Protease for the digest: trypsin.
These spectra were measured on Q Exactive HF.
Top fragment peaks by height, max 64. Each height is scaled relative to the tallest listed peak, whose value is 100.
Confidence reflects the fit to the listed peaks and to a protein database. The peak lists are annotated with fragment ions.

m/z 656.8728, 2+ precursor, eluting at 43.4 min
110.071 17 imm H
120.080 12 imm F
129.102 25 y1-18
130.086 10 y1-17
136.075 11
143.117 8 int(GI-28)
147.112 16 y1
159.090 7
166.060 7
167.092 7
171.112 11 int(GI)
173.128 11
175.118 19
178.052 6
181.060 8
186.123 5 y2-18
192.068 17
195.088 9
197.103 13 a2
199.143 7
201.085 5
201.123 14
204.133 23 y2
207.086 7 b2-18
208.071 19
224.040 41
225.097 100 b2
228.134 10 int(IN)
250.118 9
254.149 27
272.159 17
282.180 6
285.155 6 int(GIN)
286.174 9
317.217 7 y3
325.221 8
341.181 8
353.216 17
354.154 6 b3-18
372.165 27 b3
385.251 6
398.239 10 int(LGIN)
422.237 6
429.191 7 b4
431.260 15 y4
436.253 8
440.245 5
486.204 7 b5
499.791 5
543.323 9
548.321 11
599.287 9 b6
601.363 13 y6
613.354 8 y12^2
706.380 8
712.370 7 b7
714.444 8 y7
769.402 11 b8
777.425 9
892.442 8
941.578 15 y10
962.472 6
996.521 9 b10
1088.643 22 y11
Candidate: SHFGGILGINIGK
Estimated probability: 0.99
PTMs: none; Molecular formula: C60H97N17O16; Calculated mass: 1311.7299 Da; Precursor error: +0.9 ppm; Bond coverage: 12 of 12; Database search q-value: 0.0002; Residues whose order the peaks leave open: none